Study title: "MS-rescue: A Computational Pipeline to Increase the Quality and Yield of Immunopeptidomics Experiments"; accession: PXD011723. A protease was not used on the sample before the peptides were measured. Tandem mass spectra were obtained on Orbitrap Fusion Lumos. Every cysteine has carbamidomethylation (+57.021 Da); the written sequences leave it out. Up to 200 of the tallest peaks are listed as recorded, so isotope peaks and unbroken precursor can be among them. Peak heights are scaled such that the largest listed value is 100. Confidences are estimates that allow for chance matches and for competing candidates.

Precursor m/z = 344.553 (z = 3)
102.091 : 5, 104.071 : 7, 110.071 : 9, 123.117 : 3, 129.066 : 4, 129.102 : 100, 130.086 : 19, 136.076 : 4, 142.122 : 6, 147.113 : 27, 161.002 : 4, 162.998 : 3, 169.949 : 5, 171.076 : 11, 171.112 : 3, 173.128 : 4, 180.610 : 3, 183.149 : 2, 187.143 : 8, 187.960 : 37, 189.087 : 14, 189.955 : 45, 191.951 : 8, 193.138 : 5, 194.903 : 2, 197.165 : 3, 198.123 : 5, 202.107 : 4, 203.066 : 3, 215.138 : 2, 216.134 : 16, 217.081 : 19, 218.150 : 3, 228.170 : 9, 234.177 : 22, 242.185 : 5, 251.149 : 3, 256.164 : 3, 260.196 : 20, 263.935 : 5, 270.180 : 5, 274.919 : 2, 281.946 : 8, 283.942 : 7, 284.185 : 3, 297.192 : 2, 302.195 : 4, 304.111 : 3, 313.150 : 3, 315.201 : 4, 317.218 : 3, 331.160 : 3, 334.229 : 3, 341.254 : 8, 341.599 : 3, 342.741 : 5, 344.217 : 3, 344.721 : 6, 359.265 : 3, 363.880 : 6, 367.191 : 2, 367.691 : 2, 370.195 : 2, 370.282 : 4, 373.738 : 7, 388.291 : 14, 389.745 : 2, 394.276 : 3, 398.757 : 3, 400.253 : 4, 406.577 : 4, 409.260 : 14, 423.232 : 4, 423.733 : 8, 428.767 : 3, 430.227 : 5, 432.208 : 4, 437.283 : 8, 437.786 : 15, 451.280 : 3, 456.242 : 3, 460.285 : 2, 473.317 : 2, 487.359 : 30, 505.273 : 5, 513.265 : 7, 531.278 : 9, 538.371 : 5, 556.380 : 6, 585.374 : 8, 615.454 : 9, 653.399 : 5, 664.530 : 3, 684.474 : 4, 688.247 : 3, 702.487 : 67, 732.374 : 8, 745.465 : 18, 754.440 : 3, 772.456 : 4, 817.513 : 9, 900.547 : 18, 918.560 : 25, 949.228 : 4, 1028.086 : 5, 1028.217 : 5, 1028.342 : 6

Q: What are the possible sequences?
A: ITDSKVKLK - high, 99%

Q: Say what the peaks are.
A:
y1 147.113
y2 260.196
y3 388.291
y4 487.359
y5 615.454
y6 702.487
y7 817.513
y7²⁺ 409.260
y8 918.560
b2 215.138
b7 772.456
y1-H2O 129.102
y1-NH3 130.086
y2-H2O 242.185
y3-H2O 370.282
y6-H2O 684.474
y6-H2O²⁺ 342.741
y7-H2O²⁺ 400.253
y8-H2O 900.547
b7-H2O 754.440
a2 187.143
int(SKV-H2O) 297.192
int(TDS) 304.111
int(DSK-H2O) 313.150
int(SKV) 315.201
int(DSK) 331.160
int(VKL) 341.254
int(DSKV) 430.227
int(TDSK) 432.208